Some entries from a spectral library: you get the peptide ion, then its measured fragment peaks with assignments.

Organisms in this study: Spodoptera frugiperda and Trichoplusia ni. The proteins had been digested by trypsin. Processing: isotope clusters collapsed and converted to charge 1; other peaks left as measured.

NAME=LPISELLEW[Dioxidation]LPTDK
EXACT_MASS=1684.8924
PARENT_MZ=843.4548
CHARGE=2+
Peak m/z,Intensity %,Ion
110.072,10,
116.071,9,
120.081,37,
129.066,6,
129.102,37,y(1)-H2O
130.087,8,y(1)-NH3
133.086,22,
136.075,11,
143.118,9,
147.113,25,y(1)
169.097,6,
171.113,5,internal PT-CO
175.119,33,
183.149,100,a(2)
187.108,35,
199.108,6,internal PT
200.140,7,
201.124,24,internal IS
211.144,85,b(2)
212.104,5,
213.088,5,
214.156,6,
215.103,24,
215.138,5,internal EL-CO
227.176,6,internal LL
232.074,5,
243.134,8,internal EL
245.129,7,
256.093,10,
262.140,18,y(2)
269.124,6,
294.182,7,
298.175,8,internal PIS
304.169,6,
314.131,7,
330.168,21,internal ISE
332.160,30,internal W[Dioxidation]L
339.794,5,
353.182,6,
384.151,8,
398.147,6,
427.216,28,internal PISE
442.233,8,y(4)-H2O
460.241,65,y(4)
461.199,19,
481.727,6,
490.248,8,
516.237,7,
540.306,11,b(5)
573.321,6,y(5)
574.284,5,internal LLEW[Dioxidation]
653.392,6,b(6)
774.367,8,y(6)-NH3
791.390,6,y(6)
865.456,11,
866.479,5,
956.478,21,
1033.516,21,y(8)
1034.532,7,
1275.655,8,y(10)
1362.682,39,y(11)
Certainty: high, 90%

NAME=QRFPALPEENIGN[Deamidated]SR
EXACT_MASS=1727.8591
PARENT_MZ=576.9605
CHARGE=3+
Peak m/z,Intensity %,Ion
110.072,8,
115.087,3,
120.081,13,immonium F
129.102,14,
130.086,4,
136.076,18,
141.102,4,internal PA-CO
147.113,8,
157.134,3,
158.092,4,y(1)-NH3
165.055,3,
169.097,6,internal PA
173.129,2,
174.067,5,
175.119,14,y(1)
182.081,6,
183.113,4,
199.108,16,internal PE-CO
200.139,5,internal NI-CO
201.124,4,
211.144,3,internal LP
215.139,7,
221.129,2,
226.082,3,internal EN-H2O
227.102,20,internal PE
228.134,2,internal NI
243.134,4,
244.092,2,internal EN
244.165,4,
245.125,4,y(2)-NH3
254.149,3,
262.151,100,y(2)
268.140,5,b(2)-NH3
281.147,2,
285.167,7,b(2)
318.180,2,
356.145,10,internal PEE
377.178,4,y(3)
432.236,9,b(3)
434.199,25,y(4)
470.187,7,internal PEEN
477.218,3,
529.288,2,b(4)
529.309,2,
547.282,6,y(5)
555.275,2,
572.331,12,a(5)
583.283,4,b(10)-NH3^2
600.325,41,b(5)
661.325,10,y(6)
668.394,3,
685.414,43,a(6)
713.409,48,b(6)
773.349,3,y(7)-NH3
775.376,26,
790.369,12,y(7)
822.488,2,
874.445,10,
901.391,4,
909.477,5,
919.408,9,y(8)
939.506,2,b(8)
999.439,5,y(9)-NH3
1016.464,22,y(9)
Certainty: very high, 99%

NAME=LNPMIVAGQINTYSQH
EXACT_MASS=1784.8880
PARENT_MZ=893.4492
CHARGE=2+
Peak m/z,Intensity %,Ion
110.072,36,immonium H
120.081,100,
129.103,26,
130.087,10,
136.076,20,immonium Y
147.113,18,
153.103,13,
156.077,39,y(1)
165.103,30,
175.119,20,
183.113,11,
185.165,9,
187.144,39,
197.129,9,
200.140,9,a(2)
201.106,29,
201.124,8,
211.108,8,b(2)-NH3
212.103,9,
213.161,9,
215.139,37,
216.099,8,
226.119,9,
228.135,41,b(2)
229.101,71,
243.133,12,
259.108,18,
261.157,13,
266.150,11,
267.109,16,y(2)-NH3
276.135,59,
298.175,19,
316.187,11,
325.188,11,b(3)
342.184,48,internal PMI
343.144,10,internal NPM
344.181,11,
355.195,8,
371.167,21,y(3)
380.231,14,
439.199,15,b(4)-NH3
441.253,10,internal PMIV
451.229,11,
456.226,20,b(4)
489.269,8,
534.232,13,y(4)
552.283,9,b(5)-NH3
598.298,10,
635.273,14,y(5)
749.319,16,y(6)
800.447,9,
862.405,10,y(7)
978.499,8,
979.505,16,
1002.511,27,
1047.489,21,y(9)
1091.583,15,
1118.522,25,y(10)
1131.553,10,
1149.662,8,
1207.616,12,
1217.591,22,y(11)
1230.623,8,
1409.704,14,
Certainty: very high, 99%